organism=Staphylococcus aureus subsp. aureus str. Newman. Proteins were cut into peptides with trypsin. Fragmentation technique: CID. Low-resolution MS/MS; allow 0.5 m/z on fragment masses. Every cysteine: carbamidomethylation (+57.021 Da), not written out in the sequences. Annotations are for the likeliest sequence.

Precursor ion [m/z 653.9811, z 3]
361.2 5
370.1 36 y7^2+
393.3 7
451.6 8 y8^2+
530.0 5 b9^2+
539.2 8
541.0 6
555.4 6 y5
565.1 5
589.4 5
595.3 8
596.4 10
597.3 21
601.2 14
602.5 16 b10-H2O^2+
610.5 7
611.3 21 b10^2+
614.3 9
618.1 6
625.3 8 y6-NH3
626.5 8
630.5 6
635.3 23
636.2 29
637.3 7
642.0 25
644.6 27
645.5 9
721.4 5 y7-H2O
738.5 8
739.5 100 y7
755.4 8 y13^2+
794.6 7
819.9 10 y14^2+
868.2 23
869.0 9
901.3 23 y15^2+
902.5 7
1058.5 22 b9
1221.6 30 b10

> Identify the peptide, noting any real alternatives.
ASYENK[Label:13C(6)15N(2)]IDEYPSSQGQK[Label:13C(6)15N(2)]
Confidence in the match: 0.99

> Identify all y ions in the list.
y5, y7, y8, y13, y14 and y15.